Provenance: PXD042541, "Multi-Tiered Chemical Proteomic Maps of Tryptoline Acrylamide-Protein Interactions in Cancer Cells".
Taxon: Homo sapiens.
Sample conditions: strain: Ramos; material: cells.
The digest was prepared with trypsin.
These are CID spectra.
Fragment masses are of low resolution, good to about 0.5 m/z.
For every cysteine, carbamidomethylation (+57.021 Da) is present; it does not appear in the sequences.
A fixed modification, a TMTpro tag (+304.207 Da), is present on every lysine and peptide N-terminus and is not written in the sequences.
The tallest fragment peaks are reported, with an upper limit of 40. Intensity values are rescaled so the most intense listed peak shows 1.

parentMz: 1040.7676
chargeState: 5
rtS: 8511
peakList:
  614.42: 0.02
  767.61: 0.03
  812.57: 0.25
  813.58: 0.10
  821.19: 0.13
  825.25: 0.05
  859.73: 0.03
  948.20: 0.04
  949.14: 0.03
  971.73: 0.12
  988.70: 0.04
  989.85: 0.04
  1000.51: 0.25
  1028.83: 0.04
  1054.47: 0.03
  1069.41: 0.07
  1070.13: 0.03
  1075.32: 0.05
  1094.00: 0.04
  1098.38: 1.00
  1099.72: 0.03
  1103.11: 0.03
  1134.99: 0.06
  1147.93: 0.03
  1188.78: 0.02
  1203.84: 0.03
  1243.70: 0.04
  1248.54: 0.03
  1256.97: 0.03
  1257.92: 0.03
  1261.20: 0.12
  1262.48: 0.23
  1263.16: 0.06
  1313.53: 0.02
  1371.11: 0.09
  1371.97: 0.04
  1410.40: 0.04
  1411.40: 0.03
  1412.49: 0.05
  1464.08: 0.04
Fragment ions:
- 614.42: y2+ +YK
- 812.57: y4+ +PT
- 1203.84: y7+ +IYD
- 1410.40: y18++
- 988.70: b7+
- 767.61: b9++ +KL
- 948.20: b12++ +ETM
- 1371.11: b19++ or b28+++
- 813.58: y4+ M+1
Top candidate: VLQNGGDKLETMPLYLEDDIRPDIKDDIYDPTYK [0.90]
Modifications: only the fixed ones
Elemental formula: C209[13C]28H376N46[15N]8O72S
Precursor mass error: +3.3 ppm
Explained intensity: 19%
Backbone bonds with an ion: 7 of 33
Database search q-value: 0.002
From protein: Stearoyl-CoA desaturase (SCD, O00767)
Location: 27-60
Precursor neutral mass: 5198.802 Da